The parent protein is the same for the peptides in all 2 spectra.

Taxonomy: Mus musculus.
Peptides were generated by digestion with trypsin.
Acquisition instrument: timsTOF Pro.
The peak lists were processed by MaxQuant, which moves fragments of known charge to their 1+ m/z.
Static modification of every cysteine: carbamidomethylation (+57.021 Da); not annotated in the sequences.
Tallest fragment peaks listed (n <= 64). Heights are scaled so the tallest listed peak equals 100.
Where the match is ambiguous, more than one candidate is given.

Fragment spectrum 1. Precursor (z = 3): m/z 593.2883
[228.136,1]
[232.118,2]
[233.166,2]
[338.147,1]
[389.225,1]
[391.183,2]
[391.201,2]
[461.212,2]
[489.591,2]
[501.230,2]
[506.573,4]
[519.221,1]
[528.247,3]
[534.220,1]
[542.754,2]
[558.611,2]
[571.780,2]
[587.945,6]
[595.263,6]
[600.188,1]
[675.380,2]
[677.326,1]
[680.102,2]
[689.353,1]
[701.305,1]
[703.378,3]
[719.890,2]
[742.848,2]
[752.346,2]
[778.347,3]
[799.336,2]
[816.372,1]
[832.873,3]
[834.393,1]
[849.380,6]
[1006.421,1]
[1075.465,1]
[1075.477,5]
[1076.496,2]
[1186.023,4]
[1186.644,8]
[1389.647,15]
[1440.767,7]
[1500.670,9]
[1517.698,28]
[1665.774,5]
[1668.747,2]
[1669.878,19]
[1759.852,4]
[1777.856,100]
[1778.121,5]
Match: LFQK[Lactyl]NPEAYSHSER
Match probability: 90%
Other contenders: none
Identified fragments:
391.201  y3
528.247  y4
778.347  y6
849.380  y7
1075.477  y9
595.263  y10²⁺
1389.647  y11
1517.698  y12
506.573  y12³⁺
832.873  y13²⁺
389.225  b3
703.378  b5
1500.670  y12-NH3
233.166  a2
675.380  a5
1777.856  precursor

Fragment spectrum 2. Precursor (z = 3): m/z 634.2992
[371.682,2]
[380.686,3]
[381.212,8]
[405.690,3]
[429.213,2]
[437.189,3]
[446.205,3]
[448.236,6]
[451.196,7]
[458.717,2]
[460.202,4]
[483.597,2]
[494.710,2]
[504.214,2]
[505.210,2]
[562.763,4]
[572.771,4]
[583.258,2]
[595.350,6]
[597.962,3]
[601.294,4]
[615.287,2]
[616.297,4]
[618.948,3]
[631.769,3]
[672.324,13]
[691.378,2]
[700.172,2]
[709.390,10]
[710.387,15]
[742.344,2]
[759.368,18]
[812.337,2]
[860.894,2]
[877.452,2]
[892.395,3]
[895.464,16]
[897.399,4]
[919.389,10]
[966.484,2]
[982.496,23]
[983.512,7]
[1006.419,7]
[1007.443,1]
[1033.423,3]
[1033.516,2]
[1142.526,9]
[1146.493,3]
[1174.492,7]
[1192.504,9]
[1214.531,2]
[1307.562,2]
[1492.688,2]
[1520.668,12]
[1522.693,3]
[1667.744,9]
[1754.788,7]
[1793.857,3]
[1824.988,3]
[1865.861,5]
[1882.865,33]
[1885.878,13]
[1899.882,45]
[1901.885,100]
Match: IRDESASCSWNK[hydroxyisobutyryl]FSK
Match probability: 90%
Other contenders: none
Identified fragments:
381.212  y3
595.350  y4
709.390  y5
895.464  y6
448.236  y6²⁺
982.496  y7
1142.526  y8
615.287  y9²⁺
601.294  b5
672.324  b6
759.368  b7
919.389  b8
460.202  b8²⁺
1006.419  b9
1192.504  b10
1520.668  b12
1667.744  b13
1754.788  b14
691.378  y5-H2O
877.452  y6-H2O
562.763  y8-H2O²⁺
742.344  b7-NH3
451.196  b8-H2O²⁺
494.710  b9-H2O²⁺
1174.492  b10-H2O
1492.688  a12

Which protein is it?
Xylulose kinase (Xylb, Q3TNA1).

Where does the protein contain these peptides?
LFQKNPEAYSHSER (194-207), IRDESASCSWNKFSK (361-375).

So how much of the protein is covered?
They cover 29 of 551 residues (5%).